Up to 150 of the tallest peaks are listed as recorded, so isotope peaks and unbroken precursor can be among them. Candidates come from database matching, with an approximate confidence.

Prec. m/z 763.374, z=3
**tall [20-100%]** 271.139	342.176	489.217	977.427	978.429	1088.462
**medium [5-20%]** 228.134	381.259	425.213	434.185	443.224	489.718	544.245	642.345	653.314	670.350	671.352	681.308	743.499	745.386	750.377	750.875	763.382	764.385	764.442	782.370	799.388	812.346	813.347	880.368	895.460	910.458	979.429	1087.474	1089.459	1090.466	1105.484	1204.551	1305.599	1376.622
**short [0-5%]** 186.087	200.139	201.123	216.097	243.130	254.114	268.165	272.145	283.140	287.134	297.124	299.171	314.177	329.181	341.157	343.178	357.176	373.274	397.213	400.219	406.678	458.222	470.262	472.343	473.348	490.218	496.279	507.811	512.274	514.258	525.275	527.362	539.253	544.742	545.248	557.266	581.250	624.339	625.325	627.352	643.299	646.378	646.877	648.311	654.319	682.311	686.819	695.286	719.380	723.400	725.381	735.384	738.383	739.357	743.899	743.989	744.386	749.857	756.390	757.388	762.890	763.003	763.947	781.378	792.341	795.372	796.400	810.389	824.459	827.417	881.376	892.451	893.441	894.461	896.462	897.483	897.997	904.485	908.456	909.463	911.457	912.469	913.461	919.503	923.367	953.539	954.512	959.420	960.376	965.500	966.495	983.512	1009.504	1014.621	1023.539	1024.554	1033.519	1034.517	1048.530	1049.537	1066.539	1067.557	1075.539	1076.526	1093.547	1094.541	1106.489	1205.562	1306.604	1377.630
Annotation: 297.124 is y2, 434.185 is y3, 581.250 is y4, 695.286 is y5, 880.368 is y7, 977.427 is y8, 489.217 is y8 2+, 1105.484 is y9, 1204.551 is y10, 1305.599 is y11, 1376.622 is y12, 271.139 is b2, 342.176 is b3, 443.224 is b4, 557.266 is b5, 670.350 is b6, 799.388 is b7, 912.469 is b8, 983.512 is b9, 1088.462 is y9-NH3, 254.114 is b2-NH3, 425.213 is b4-H2O, 539.253 is b5-H2O, 781.378 is b7-H2O, 782.370 is b7-NH3, 894.461 is b8-H2O, 895.460 is b8-NH3, 965.500 is b9-H2O, 1066.539 is b10-H2O, 314.177 is a3, 186.087 is internal NA, 200.139 is internal NI-CO, 201.123 is internal TV, 216.097 is internal TN, 228.134 is internal NI, 283.140 is internal QPG, 287.134 is internal NAT, 329.181 is internal TNI, 357.176 is internal NIE, 400.219 is internal ATNI, 458.222 is internal TNIE, 470.262 is internal NIEL, 681.308 is internal PGQNFH, 272.145 is b2 iso1, 343.178 is b3 iso1, 489.718 is y8 2+ iso1, 490.218 is y8 2+ iso2, 671.352 is b6 iso1, 682.311 is internal PGQNFH iso1, 881.376 is y7 iso1, 896.462 is b8-NH3 iso1, 966.495 is b9-H2O iso1, 978.429 is y8 iso1, 979.429 is y8 iso2, 1089.459 is y9-NH3 iso1, 1090.466 is y9-NH3 iso2, 1106.489 is y9 iso1, 1205.562 is y10 iso1, 1306.604 is y11 iso1, 1377.630 is y12 iso1
First choice: [Carbamyl]-LNATNIELATVQPGQNFHMF
Probability correct: 0.99
Calculated mass: 2287.1056 Da
Bond coverage: 16 of 19
Protein match: Proteasome subunit alpha type-5 (PSMA5, P28066)
Protein's organism: Homo sapiens
Neutral mass: 2287.100 Da

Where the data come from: Sampled organism(s): Homo sapiens. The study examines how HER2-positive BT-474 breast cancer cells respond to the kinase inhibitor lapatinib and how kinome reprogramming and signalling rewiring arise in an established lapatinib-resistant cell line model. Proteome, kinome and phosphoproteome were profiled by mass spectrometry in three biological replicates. Frag. method: HCD.